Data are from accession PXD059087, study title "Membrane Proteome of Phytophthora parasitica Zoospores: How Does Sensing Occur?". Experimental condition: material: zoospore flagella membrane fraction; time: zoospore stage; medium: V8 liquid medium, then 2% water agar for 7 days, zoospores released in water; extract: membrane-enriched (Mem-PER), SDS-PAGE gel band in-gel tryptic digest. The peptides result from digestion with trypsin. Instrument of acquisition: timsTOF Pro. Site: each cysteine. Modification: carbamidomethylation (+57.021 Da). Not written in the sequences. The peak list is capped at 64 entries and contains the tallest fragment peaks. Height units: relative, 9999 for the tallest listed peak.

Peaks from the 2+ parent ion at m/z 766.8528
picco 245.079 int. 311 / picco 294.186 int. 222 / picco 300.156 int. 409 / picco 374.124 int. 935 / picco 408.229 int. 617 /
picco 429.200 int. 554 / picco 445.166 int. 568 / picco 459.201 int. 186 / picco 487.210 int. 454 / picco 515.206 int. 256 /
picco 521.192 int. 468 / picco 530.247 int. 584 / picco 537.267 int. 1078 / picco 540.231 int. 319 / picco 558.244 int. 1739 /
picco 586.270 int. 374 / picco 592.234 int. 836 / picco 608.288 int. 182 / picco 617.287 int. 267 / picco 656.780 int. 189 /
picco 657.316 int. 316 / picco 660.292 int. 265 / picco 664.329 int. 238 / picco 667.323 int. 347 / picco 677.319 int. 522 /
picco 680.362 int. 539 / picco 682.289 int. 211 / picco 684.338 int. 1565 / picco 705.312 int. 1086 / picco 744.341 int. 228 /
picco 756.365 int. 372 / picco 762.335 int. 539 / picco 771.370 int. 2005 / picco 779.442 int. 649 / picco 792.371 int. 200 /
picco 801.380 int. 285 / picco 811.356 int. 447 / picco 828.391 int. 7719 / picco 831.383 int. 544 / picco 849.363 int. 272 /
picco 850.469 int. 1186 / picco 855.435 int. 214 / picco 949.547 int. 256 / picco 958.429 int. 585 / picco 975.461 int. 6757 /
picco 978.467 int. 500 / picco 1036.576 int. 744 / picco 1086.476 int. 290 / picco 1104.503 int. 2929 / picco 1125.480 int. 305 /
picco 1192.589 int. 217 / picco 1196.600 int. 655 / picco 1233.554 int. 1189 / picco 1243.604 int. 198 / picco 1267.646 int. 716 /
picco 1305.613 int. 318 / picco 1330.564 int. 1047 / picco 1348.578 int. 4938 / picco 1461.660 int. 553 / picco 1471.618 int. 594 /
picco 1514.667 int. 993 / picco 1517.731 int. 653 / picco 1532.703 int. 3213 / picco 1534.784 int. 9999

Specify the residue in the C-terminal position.
Lysine (K).

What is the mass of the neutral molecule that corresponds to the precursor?
Take the m/z, subtract 1.00728, multiply what remains by 2, and you get 1531.691 Da.

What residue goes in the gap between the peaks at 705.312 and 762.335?
The match is glycine (G): gap 57.023, residue mass 57.021.

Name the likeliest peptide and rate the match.
AIDQ[Deamidated]EFGSFENFK - 0.99

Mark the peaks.
y7 828.391
y8 975.461
y11 1348.578
precursor 1532.703
y9 1104.503
y6 771.370
b5 558.244
y5 684.338
y10 1233.554
b6 705.312
y4 537.267
y11-H2O 1330.564
internal DQ[Deamidated]E 374.124
y3 408.229
y8-NH3 958.429
a5 530.247
b4 429.200
y12 1461.660
b7 762.335
a6 677.319
internal DQ[Deamidated]EF 521.192
b3 300.156
b5-H2O 540.231
internal DQ[Deamidated] 245.079
b10 1125.480
b8 849.363
y2 294.186